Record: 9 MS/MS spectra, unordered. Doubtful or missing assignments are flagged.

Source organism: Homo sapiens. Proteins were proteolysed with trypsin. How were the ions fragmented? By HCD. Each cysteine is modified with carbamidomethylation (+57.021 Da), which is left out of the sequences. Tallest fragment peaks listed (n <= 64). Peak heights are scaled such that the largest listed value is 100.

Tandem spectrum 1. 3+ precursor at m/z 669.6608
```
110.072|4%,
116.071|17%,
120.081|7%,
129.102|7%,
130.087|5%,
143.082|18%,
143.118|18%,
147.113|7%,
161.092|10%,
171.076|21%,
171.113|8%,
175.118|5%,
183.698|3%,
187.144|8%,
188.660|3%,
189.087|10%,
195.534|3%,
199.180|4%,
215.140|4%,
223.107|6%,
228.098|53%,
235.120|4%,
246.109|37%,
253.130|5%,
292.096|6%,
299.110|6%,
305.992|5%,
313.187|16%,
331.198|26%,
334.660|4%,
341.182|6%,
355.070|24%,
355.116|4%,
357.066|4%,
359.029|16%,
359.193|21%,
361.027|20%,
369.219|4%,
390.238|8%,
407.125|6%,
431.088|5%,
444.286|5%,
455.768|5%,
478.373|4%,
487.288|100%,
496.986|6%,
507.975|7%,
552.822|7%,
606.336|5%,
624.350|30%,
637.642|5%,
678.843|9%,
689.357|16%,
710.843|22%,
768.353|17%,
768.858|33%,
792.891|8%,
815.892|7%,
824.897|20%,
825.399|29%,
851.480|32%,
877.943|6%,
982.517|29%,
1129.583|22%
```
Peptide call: STGLLDSGM(ox)FMNIHPSGVK, 99%
Bonds covered: 13 of 18
Fragment matches:
y(1)+	147.113
y(4)+	390.238
y(5)+	487.288
y(6)+	624.350
y(7)++	369.219
y(8)+	851.480
y(9)+	982.517
y(10)+	1129.583
y(13)++	710.843
y(14)++	768.353
y(15)++	824.897
b(2)+	189.087
b(3)+	246.109
b(4)+	359.193
y(1)-H2O+	129.102
y(1)-NH3+	130.087
y(6)-H2O+	606.336
y(13)-CH4SO++	678.843
y(15)-H2O++	815.892
b(2)-H2O+	171.076
b(3)-H2O+	228.098
b(4)-H2O+	341.182
a(2)+	161.092
a(4)+	331.198
int GL-CO	143.118
int GL	171.113
int HP	235.120
int SGM(ox)	292.096
int DSGM(ox)	407.125
imm H	110.072
imm F	120.081
y(15)++ isotope	825.399

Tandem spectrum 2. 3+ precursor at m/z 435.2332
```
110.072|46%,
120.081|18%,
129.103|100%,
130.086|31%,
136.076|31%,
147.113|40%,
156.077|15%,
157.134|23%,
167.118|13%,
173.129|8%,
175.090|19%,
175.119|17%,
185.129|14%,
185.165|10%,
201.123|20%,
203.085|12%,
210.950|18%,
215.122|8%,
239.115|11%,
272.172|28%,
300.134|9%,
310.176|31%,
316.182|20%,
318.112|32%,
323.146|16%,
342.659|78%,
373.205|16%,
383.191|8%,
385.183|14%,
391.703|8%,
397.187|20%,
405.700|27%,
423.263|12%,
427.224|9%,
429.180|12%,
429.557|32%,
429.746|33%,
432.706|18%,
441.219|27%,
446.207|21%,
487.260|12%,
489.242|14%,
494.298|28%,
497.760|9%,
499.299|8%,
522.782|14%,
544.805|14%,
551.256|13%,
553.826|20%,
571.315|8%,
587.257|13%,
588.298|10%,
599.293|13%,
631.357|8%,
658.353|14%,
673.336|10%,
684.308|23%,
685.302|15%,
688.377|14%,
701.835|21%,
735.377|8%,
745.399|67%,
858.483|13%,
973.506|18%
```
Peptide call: KMADIGGHAIYK, 99%
Bonds covered: 11 of 11
Fragment matches:
y(1)+	147.113
y(2)+	310.176
y(3)+	423.263
y(4)+	494.298
y(5)+	631.357
y(5)++	316.182
y(6)+	688.377
y(7)+	745.399
y(7)++	373.205
y(8)+	858.483
y(8)++	429.746
y(9)+	973.506
y(9)++	487.260
y(10)++	522.782
y(11)++	588.298
b(4)+	446.207
b(7)+	673.336
b(8)++	405.700
b(9)++	441.219
b(10)++	497.760
y(1)-H2O+	129.103
y(1)-NH3+	130.086
b(4)-NH3+	429.180
b(8)-NH3++	397.187
b(9)-NH3++	432.706
b(10)-NH3++	489.242
prec-NH3+++	429.557
int AI-CO	157.134
int MA-CO	175.090
int AI	185.129
int MA	203.085
int MAD	318.112
int GGHA	323.146
imm H	110.072
imm Y	136.076

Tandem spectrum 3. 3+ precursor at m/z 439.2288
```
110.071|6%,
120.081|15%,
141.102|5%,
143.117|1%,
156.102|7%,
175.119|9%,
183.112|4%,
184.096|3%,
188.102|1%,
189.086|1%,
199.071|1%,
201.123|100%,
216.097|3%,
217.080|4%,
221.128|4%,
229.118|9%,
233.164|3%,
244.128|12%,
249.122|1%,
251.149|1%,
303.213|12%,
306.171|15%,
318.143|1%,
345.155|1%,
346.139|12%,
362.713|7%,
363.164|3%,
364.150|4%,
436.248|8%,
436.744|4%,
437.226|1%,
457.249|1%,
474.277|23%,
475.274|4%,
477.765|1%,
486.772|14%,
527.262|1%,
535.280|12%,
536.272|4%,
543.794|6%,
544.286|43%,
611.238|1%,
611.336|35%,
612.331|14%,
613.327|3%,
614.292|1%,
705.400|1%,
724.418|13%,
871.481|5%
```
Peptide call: DIN(deam)TFIHGNKR, 99%
Bonds covered: 8 of 10
Fragment matches:
y(1)+	175.119
y(2)+	303.213
y(4)+	474.277
y(5)+	611.336
y(5)++	306.171
y(6)+	724.418
y(6)++	362.713
y(7)+	871.481
y(7)++	436.248
y(8)++	486.772
y(9)++	544.286
b(2)+	229.118
y(4)-NH3+	457.249
y(8)-H2O++	477.765
y(9)-H2O++	535.280
a(2)+	201.123
int N(deam)T-CO	189.086
int N(deam)T-H2O	199.071
int N(deam)T	217.080
int TF-CO	221.128
int TF	249.122
int IH	251.149
int N(deam)TF-H2O	346.139
int N(deam)TF	364.150
int HGNK	437.226
imm H	110.071
imm F	120.081

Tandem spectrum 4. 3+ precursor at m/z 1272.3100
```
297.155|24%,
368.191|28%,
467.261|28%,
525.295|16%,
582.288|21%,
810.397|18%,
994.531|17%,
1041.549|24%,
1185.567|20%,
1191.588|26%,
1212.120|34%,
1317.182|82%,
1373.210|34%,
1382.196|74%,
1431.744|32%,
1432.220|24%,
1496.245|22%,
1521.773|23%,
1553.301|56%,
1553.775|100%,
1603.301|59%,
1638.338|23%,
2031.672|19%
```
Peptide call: IEPAQAVDEVEPLPEDYYTRPVNLTEVTTLQQR via the M+1 peak, 55%
Fragment matches:
y(17)++	1041.549
y(20)++	1212.120
y(22)++	1317.182
y(26)++	1553.301
y(28)++	1638.338
y(23)-NH3++	1373.210
int PAQ	297.155
int PAQAV	467.261
int PAQAVD	582.288

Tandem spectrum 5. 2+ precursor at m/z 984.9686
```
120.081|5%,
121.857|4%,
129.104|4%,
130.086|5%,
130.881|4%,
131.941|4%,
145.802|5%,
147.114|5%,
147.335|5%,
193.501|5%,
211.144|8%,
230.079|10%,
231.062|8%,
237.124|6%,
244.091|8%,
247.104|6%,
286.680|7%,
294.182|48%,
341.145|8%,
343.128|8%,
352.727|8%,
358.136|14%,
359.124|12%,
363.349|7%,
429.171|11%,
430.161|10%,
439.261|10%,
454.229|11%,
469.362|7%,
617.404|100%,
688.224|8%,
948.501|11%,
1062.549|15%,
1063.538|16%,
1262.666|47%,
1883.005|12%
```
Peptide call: NDQAN(deam)YSLNTDDPLIFK, 60% or N(deam)DQANYSLNTDDPLIFK, 25% or NDQ(deam)ANYSLNTDDPLIFK, 5% or NDQANYSLNTDDPLIFK via the M+1 peak, 5%
Fragment matches for the first candidate:
y(1)+	147.114
y(2)+	294.182
y(5)+	617.404
y(8)+	948.501
y(9)+	1062.549
y(11)+	1262.666
b(2)+	230.079
b(3)+	358.136
b(4)+	429.171
y(1)-H2O+	129.104
y(1)-NH3+	130.086
int PL	211.144
int DD	231.062
int DQ	244.091
int DQAN(deam)	430.161
imm F	120.081

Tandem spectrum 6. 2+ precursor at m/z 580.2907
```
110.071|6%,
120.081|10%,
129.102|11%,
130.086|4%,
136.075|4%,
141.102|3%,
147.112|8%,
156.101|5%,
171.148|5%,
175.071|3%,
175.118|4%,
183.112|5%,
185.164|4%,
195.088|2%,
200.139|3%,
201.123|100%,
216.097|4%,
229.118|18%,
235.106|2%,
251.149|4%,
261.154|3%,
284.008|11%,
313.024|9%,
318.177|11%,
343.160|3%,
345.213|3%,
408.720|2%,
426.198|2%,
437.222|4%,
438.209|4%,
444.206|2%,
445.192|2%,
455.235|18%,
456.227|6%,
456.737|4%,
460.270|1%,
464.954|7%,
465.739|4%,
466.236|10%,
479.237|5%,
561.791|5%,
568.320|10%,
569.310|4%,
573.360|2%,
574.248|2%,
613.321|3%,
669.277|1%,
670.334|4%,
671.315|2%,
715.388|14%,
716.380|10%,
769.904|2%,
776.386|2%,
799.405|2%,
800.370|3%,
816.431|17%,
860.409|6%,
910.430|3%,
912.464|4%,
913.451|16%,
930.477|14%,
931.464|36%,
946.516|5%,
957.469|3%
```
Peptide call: DIN(deam)TFIHGNK, 50% or DINTFIHGNK via the M+1 peak, 45%
The 1 Da shift has two readings: isotope or deamidation.
Fragment matches for the first candidate:
y(1)+	147.112
y(2)+	261.154
y(3)+	318.177
y(4)+	455.235
y(5)+	568.320
y(6)+	715.388
y(7)+	816.431
y(7)++	408.720
y(8)+	931.464
y(8)++	466.236
b(2)+	229.118
b(4)+	445.192
y(1)-H2O+	129.102
y(1)-NH3+	130.086
y(4)-H2O+	437.222
y(4)-NH3+	438.209
y(7)-NH3+	799.405
y(8)-H2O+	913.451
b(5)-H2O+	574.248
a(2)+	201.123
int HG	195.088
int IH	251.149
imm H	110.071
imm F	120.081

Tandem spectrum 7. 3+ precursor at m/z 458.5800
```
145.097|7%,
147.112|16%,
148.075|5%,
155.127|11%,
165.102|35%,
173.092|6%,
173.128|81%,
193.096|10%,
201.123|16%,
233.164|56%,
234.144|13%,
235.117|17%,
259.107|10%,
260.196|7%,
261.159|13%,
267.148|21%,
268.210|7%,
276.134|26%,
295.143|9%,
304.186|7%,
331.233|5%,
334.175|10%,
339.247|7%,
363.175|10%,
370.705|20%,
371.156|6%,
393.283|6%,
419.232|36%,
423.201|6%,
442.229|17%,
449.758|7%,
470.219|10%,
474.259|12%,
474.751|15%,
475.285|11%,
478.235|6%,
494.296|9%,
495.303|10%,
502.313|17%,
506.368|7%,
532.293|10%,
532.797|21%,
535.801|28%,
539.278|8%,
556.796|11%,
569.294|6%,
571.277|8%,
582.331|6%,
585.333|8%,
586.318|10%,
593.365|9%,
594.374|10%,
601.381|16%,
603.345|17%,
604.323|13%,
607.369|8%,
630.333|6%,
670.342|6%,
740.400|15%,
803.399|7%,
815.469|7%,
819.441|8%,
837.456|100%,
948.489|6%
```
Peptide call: LFFQPHQAGLSK via the M+1 peak, 70% or LFFQ(deam)PHQAGLSK, 15%
The 1 Da shift has two readings: isotope or deamidation.
Fragment matches for the first candidate:
y(1)+	147.112
y(2)+	234.144
y(5)+	475.285
y(6)+	603.345
y(7)+	740.400
y(7)++	370.705
y(8)+	837.456
y(8)++	419.232
y(10)++	556.796
y(11)++	630.333
b(2)+	261.159
y(6)-H2O+	585.333
y(6)-NH3+	586.318
y(8)-H2O+	819.441
y(9)-NH3+	948.489
y(9)-H2O++	474.259
y(9)-NH3++	474.751
a(2)+	233.164
int QPH	363.175
int FFQ	423.201
int PHQAGL	604.323

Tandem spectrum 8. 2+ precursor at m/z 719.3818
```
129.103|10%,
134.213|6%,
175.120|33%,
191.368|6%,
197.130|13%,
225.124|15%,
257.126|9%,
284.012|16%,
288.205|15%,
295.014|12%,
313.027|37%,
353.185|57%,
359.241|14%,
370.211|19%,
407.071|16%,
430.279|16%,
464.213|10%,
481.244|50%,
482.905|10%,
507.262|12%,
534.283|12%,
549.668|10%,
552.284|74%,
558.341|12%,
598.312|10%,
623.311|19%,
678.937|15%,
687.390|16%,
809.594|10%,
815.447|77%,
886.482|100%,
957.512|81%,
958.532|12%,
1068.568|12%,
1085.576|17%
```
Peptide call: (pyro)-QLQQAAQEQAALR, 99%
Bonds covered: 11 of 12
Fragment matches:
y(1)+	175.120
y(2)+	288.205
y(3)+	359.241
y(4)+	430.279
y(5)+	558.341
y(6)+	687.390
y(7)+	815.447
y(8)+	886.482
y(9)+	957.512
y(10)+	1085.576
b(2)+	225.124
b(3)+	353.185
b(4)+	481.244
b(5)+	552.284
b(6)+	623.311
y(10)-NH3+	1068.568
y(10)-H2O++	534.283
y(11)-H2O++	598.312
b(4)-NH3+	464.213
a(2)+	197.130
int QQ	257.126
int LQQ	370.211

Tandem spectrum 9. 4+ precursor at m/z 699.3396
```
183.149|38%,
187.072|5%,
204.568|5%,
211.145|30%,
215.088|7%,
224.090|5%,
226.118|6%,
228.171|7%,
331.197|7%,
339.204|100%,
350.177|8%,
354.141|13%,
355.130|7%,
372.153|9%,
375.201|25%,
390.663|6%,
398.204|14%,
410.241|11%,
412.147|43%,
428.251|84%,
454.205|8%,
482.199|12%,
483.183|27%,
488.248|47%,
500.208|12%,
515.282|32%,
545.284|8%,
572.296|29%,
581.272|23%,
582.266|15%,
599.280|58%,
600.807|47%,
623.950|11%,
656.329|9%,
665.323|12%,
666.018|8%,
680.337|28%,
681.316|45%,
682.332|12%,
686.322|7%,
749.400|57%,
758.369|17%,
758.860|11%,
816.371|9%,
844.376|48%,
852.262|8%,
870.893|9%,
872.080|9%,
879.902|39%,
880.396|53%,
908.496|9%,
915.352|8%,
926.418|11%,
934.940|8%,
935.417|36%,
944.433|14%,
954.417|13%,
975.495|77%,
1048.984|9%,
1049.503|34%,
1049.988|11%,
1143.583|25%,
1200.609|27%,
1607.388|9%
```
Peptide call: QENGAVVPLQAGDGEEGPAPEPHSPPSK, 99%
Bonds covered: 16 of 27
Fragment matches:
y(3)+	331.197
y(4)+	428.251
y(5)+	515.282
y(7)+	749.400
y(7)++	375.201
y(9)+	975.495
y(9)++	488.248
y(11)+	1143.583
y(11)++	572.296
y(12)+	1200.609
y(12)++	600.807
y(13)++	665.323
y(15)++	758.369
y(17)++	844.376
y(18)++	879.902
y(21)++	1048.984
b(3)+	372.153
b(5)+	500.208
b(6)+	599.280
b(9)+	908.496
y(4)-H2O+	410.241
y(13)-H2O++	656.329
y(18)-H2O++	870.893
y(19)-H2O++	934.940
y(19)-NH3++	935.417
b(3)-H2O+	354.141
b(3)-NH3+	355.130
b(4)-NH3+	412.147
b(5)-H2O+	482.199
b(5)-NH3+	483.183
b(6)-H2O+	581.272
b(7)-H2O+	680.337
b(7)-NH3+	681.316
int PL-CO	183.149
int GE	187.072
int PL	211.145
int GPA	226.118
int PLQ	339.204
y(18)++ isotope	880.396